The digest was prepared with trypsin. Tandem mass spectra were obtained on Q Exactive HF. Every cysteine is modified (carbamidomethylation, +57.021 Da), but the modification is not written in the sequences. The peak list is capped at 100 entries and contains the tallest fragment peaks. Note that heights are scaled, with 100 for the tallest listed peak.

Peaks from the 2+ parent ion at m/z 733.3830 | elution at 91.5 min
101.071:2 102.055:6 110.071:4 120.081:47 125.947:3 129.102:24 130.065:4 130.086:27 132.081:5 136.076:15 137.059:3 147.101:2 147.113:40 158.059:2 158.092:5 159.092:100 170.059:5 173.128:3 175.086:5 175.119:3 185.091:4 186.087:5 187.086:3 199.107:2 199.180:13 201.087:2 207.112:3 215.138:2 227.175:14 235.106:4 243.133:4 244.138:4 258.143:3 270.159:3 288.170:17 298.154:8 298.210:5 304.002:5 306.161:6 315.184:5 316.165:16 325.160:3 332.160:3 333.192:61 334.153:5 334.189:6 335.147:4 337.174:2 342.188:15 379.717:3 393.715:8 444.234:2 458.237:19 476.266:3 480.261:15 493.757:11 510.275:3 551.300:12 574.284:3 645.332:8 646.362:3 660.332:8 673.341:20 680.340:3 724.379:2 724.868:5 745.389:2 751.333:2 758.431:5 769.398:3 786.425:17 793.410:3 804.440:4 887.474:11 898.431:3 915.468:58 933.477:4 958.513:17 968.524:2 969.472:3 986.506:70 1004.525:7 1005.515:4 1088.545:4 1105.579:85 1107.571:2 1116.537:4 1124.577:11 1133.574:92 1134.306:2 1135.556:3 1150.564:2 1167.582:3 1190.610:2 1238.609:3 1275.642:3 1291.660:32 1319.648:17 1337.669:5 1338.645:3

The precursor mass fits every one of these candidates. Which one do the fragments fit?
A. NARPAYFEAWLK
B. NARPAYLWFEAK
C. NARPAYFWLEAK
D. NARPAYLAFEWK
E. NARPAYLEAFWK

NARPAYLEAFWK, option E. In terms of matched b and y ions, the counts are 11 for A, 13 for B, 11 for C, 16 for D and 20 for E.

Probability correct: 0.99
Fragment matches:
mz,ion
102.06,imm E
120.08,imm F
129.10,y1-H2O+
130.09,y1-NH3+
136.08,imm Y
147.11,y1+
158.09,a2+
159.09,imm W
186.09,b2+
201.09,int. EA
207.11,int. AY-CO
215.14,int. LE-CO
235.11,int. AY
243.13,int. LE
306.16,int. FW-CO
315.18,y2-H2O+
316.17,y2-NH3+
325.16,b3-NH3+
332.16,int. PAY
333.19,y2+
334.15,int. FW
337.17,b6++
342.19,b3+
393.72,b7++
458.24,b8++
480.26,y3+
493.76,b9++
510.28,b5+
551.30,y4+
574.28,int. PAYLE
660.33,b11++
673.34,b6+
680.34,y5+
724.38,parent-H2O++
724.87,parent-NH3++
758.43,a7+
769.40,b7-NH3+
786.43,b7+
887.47,a8+
915.47,b8+
958.51,a9+
969.47,b9-NH3+
986.51,b9+
1105.58,a10+
1116.54,b10-NH3+
1124.58,y9+
1133.57,b10+
1291.66,a11+
1319.65,b11+